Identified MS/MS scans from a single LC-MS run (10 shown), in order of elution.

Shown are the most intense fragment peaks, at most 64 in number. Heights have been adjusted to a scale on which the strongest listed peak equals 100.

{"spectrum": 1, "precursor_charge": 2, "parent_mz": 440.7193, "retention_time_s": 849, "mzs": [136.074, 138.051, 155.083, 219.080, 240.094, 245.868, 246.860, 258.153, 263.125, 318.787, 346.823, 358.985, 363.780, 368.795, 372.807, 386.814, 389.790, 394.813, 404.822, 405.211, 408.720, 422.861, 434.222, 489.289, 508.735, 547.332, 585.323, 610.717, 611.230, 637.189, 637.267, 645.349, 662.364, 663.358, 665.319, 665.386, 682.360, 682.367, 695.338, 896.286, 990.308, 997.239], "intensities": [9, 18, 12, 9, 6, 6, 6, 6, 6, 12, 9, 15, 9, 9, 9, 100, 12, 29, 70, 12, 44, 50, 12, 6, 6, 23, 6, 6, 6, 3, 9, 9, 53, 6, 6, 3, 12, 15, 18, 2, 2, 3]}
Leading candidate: AM(ox)DFRPK
ID confidence: fairly high
Matched peaks: b2 (219.080); parent-CH4SO++ (408.720); y4 (547.332); b5 (637.267); y5 (662.364)

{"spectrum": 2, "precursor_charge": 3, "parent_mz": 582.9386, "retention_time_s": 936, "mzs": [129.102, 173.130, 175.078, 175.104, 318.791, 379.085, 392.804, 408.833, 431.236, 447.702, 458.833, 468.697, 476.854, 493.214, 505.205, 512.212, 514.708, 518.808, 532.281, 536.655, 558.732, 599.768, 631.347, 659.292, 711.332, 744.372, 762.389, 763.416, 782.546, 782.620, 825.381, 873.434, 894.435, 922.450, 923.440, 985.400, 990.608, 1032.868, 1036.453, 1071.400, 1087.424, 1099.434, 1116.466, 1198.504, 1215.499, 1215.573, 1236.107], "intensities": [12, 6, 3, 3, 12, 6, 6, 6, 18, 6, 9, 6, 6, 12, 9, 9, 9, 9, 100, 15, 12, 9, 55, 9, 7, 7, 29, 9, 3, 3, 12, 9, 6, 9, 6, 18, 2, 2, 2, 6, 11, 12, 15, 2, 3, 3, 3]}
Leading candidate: KPNENQNC(cam)MVTAQGR
ID confidence: fairly high
Matched peaks: y4 (431.236); b8++ (493.214); y5 (532.281); b9++ (558.732); y6 (631.347); b6 (711.332); y7-H2O (744.372); y7 (762.389); b7 (825.381); b8 (985.400); y9 (1036.453); b9-NH3 (1099.434); b9 (1116.466); b10-NH3 (1198.504)

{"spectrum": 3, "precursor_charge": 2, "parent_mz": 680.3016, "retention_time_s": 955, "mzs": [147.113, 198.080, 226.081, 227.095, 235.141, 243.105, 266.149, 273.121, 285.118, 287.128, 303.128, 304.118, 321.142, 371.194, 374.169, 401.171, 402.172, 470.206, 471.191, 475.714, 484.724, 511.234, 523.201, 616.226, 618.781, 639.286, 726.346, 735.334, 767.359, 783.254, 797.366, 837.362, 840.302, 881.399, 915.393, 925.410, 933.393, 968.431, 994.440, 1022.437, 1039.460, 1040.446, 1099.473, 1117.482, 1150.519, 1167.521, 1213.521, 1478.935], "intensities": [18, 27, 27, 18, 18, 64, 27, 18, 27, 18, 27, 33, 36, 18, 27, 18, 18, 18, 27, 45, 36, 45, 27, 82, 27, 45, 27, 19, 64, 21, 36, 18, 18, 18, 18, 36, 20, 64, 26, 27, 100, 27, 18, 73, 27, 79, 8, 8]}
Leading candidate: QNPPAC(cam)VNSAQSS
ID confidence: high
Matched peaks: b2-NH3 (226.081); b2 (243.105); internal PPA (266.149); internal NSA (273.121); y3-H2O (303.128); y3-NH3 (304.118); y3 (321.142); y4-H2O (374.169); b7 (767.359); b8 (881.399); b9 (968.431); b10-NH3 (1022.437); b10 (1039.460); y11-H2O (1099.473); y11 (1117.482); b11 (1167.521); y12-H2O (1213.521)

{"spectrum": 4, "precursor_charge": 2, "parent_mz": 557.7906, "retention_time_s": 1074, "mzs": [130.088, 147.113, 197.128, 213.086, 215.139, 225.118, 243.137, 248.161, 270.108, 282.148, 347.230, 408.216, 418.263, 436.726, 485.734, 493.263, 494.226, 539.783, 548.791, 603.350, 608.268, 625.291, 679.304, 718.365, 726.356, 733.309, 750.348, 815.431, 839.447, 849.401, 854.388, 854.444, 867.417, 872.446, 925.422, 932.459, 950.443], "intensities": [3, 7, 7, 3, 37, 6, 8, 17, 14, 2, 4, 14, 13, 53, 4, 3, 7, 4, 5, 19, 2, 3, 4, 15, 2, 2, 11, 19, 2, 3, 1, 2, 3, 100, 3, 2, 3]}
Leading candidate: EIGPDGQAVTK
ID confidence: high
Matched peaks: y1-NH3 (130.088); y1 (147.113); internal PD (213.086); a2 (215.139); b2 (243.137); y2 (248.161); internal GPD (270.108); b3-H2O (282.148); y3 (347.230); y8++ (408.216); y4 (418.263); y9++ (436.726); y10++ (493.263); b5-H2O (494.226); parent-H2O++ (548.791); y6 (603.350); b7-H2O (679.304); y7 (718.365); b8-H2O (750.348); y8 (815.431); b9-H2O (849.401); y9-H2O (854.444); b9 (867.417); y9 (872.446); b10-H2O (950.443)

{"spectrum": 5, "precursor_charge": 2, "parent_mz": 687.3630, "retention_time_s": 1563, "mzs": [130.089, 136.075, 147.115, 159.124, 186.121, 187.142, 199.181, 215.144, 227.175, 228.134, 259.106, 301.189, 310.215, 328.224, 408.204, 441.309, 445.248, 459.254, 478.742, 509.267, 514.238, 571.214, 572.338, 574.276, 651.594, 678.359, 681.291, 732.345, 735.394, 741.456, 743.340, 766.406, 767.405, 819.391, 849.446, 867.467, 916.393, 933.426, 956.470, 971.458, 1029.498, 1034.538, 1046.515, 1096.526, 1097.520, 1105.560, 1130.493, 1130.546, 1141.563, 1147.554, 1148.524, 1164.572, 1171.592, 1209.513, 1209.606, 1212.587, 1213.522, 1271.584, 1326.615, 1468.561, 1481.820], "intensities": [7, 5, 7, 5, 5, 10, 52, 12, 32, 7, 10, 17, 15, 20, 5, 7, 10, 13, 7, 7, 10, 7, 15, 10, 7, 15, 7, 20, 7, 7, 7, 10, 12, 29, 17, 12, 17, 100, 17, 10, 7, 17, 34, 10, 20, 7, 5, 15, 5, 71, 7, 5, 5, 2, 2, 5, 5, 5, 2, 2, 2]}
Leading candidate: LITLNSGDENAVK
ID confidence: high
Matched peaks: y1-NH3 (130.089); y1 (147.115); a2 (199.181); b2 (227.175); internal LN (228.134); internal NSG (259.106); b3-H2O (310.215); b3 (328.224); b4 (441.309); y11++ (574.276); parent-H2O++ (678.359); y7 (732.345); y8 (819.391); y9-NH3 (916.393); y9 (933.426); y10-NH3 (1029.498); y10 (1046.515); y11-NH3 (1130.546); y11 (1147.554); b12-H2O (1209.606)

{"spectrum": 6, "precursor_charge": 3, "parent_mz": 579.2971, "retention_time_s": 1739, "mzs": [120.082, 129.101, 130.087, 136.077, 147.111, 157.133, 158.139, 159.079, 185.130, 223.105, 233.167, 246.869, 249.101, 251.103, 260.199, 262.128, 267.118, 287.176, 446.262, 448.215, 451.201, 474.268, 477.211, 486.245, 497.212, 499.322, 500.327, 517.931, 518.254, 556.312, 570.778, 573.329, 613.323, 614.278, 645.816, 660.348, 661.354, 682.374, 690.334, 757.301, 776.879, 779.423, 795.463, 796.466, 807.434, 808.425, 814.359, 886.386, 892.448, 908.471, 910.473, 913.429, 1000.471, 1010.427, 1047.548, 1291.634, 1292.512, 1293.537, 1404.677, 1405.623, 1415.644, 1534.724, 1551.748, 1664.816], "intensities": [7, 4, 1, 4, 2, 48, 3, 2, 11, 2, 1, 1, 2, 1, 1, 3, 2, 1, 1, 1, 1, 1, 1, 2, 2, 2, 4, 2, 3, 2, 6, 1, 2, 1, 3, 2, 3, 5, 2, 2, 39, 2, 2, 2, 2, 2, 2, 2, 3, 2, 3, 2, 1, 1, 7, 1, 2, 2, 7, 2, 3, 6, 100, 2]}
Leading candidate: AIFNNEHDIGTYTIK
ID confidence: fairly high
Matched peaks: immonium F (120.082); y1-H2O (129.101); y1-NH3 (130.087); immonium Y (136.077); y1 (147.111); a2 (157.133); b2 (185.130); y2 (260.199); y11++ (645.816); y6 (682.374); y7 (795.463); y8 (910.473); y9 (1047.548); y12 (1404.677); y13-NH3 (1534.724); y13 (1551.748); y14 (1664.816)

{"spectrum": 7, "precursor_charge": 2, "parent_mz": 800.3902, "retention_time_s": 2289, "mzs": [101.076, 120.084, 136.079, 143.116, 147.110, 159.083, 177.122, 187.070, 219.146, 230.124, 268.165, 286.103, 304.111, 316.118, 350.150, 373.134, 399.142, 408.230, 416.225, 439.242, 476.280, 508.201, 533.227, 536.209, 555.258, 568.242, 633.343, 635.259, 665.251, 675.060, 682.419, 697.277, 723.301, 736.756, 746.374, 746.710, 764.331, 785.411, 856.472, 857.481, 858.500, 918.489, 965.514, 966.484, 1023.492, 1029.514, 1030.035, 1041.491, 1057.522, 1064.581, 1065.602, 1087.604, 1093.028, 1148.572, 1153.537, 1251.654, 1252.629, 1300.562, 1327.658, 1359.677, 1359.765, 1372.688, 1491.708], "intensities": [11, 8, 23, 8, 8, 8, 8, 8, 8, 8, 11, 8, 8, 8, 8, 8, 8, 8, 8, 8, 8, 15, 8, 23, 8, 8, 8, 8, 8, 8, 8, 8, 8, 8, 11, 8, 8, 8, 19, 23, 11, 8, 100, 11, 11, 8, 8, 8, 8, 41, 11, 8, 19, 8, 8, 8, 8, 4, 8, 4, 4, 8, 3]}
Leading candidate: DAEGYVPMSVVASFK
ID confidence: fairly high
Matched peaks: immonium F (120.084); y1 (147.110); b2 (187.070); b3 (316.118); b4 (373.134); b6 (635.259); y9 (965.514); y10 (1064.581)

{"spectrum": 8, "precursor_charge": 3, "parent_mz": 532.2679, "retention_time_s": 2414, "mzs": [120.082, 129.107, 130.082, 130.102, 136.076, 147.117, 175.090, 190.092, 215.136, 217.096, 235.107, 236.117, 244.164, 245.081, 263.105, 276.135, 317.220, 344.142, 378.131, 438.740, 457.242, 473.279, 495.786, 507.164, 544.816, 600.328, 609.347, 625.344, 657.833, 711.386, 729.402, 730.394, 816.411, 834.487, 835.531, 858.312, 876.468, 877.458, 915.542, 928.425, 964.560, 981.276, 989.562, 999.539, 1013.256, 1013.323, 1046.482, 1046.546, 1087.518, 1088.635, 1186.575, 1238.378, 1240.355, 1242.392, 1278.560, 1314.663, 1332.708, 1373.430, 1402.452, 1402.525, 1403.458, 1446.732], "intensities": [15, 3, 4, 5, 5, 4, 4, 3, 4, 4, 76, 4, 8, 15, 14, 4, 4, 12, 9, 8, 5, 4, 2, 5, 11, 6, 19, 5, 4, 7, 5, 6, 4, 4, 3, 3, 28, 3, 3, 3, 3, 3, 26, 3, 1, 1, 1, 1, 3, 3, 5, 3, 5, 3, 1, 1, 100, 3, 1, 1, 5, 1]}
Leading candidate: DFDEVLFQHFAVK
ID confidence: high
Matched peaks: immonium F (120.082); a2 (235.107); b2 (263.105); internal FQ (276.135); y3 (317.220); b3 (378.131); y7++ (438.740); b4 (507.164); y9++ (544.816); y10-H2O++ (600.328); y10++ (609.347); y11-H2O++ (657.833); y6 (729.402); y7 (876.468); y8 (989.562); y9 (1088.635); b10 (1278.560); y11-H2O (1314.663); y11 (1332.708)

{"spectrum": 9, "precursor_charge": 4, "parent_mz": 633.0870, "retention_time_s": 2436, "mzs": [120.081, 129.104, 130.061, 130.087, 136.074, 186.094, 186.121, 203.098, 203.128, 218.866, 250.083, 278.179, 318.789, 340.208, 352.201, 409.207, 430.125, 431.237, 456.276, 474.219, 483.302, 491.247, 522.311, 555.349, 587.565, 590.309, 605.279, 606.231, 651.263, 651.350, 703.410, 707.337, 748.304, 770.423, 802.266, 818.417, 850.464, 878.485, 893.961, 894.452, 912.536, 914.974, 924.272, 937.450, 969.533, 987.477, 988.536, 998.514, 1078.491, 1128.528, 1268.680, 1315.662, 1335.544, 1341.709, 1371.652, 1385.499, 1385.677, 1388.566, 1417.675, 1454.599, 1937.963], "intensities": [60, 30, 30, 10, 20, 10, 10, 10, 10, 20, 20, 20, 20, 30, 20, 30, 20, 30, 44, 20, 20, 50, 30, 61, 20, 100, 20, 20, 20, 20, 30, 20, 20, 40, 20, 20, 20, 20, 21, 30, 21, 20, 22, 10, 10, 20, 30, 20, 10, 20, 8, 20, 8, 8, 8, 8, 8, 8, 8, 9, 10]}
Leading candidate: DKLVVSTSC(cam)SLLHTAVDLVNETK
ID confidence: fairly high
Matched peaks: y1-H2O (129.104); y1-NH3 (130.087); b5++ (278.179); y6++ (352.201); b4 (456.276); y4-NH3 (474.219); y4 (491.247); b5 (555.349); y5 (590.309); y6 (703.410); y14++ (770.423); y7 (818.417); y16++ (893.961); y9 (988.536)

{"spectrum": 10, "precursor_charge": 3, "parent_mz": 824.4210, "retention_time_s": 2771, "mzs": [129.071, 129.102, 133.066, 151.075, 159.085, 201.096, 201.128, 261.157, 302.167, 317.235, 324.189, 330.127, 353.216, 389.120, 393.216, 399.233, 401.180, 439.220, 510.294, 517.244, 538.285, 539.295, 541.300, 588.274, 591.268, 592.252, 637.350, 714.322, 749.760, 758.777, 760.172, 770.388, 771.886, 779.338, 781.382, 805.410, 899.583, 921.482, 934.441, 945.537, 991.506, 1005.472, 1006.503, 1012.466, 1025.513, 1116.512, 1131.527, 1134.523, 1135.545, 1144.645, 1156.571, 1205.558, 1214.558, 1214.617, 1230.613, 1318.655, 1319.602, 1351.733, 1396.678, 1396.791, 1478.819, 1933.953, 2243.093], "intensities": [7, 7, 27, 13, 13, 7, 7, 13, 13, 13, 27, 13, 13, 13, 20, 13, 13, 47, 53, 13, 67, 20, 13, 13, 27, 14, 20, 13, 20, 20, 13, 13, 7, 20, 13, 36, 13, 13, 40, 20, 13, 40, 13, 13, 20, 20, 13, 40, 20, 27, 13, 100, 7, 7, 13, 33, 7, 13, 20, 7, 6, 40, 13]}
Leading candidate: (pyro)-QLVDVVGSMLQIAEAETLEEGTR
ID confidence: fairly high
Matched peaks: b3 (324.189); internal EAE (330.127); b4 (439.220); b5 (538.285); y5 (591.268); b6 (637.350); y14-NH3++ (771.886); y7 (805.410); y8 (934.441); y9 (1005.472); b10 (1025.513); y10-H2O (1116.512); y10 (1134.523); y11 (1205.558); y12 (1318.655); y18 (1933.953)

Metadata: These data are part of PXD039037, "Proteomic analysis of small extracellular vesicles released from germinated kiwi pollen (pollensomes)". Sample species: Actinidia chinensis. Extracellular vesicles (pollensomes) were isolated from the medium of kiwi pollen germinated in vitro and profiled by proteomics. The aim was to characterise the vesicle proteome and its markers such as ALIX homolog. EVs pelleted by ultracentrifugation (100000 g) from germination medium, lysed in RIPA, S-trap trypsin digestion, RP-HPLC (C18 microflow) on TripleTOF 6600+, data-dependent acquisition (Top 30). Sample conditions: material: extracellular vesicles from pollen; treatment: germinated pollen; medium: germination medium (10% sucrose, boric acid, calcium nitrate). Digested with trypsin. Analysis was carried out on TripleTOF 6600.